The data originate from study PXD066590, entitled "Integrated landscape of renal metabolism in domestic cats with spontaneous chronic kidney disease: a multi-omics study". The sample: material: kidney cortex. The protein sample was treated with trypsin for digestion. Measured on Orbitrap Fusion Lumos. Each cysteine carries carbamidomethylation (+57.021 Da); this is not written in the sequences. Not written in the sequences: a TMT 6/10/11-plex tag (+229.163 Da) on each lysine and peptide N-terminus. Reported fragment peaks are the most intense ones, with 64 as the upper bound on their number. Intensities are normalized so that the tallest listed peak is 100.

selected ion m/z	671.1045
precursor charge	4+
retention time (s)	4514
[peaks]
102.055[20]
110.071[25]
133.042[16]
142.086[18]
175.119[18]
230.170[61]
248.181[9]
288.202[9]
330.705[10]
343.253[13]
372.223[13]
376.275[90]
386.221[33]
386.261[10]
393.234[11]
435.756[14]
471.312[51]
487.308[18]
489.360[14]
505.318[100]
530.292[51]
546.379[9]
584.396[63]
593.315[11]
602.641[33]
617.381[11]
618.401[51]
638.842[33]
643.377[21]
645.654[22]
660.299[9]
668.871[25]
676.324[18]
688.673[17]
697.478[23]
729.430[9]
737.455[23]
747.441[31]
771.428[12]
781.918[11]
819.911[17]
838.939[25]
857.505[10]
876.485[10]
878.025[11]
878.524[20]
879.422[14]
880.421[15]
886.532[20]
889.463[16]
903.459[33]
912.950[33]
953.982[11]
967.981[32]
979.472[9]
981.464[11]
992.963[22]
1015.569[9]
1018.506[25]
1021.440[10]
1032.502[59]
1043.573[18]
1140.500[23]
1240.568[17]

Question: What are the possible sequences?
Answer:
1) LQLLCGEHRPENEEELEK - 0.99

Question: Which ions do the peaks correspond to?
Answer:
immonium E 102.055
immonium H 110.071
immonium C(cam) 133.042
intact tag 230.170
b1 343.253
y1 376.275
b2 471.312
y2-H2O 487.308
y2 505.318
b3 584.396
b13+++ 602.641
y3 618.401
b14+++ 645.654
b9++ 668.871
b15+++ 688.673
b4 697.478
y4-H2O 729.430
y4 747.441
b11++ 781.918
y11++ 819.911
b12++ 838.939
b5 857.505
y5 876.485
b13++ 903.459
y13++ 912.950
b14++ 967.981
y14++ 992.963
b15++ 1032.502
b7 1043.573

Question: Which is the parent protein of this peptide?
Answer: Metaxin-1 (A0ABI7X053), residues 531 to 548 (other genes whose proteins hold it: 4).

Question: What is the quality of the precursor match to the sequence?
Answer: -0.3 ppm, based on a calculated m/z of 671.1047.

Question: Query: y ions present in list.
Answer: y1, y2, y3, y4, y5, y11, y13 and y14.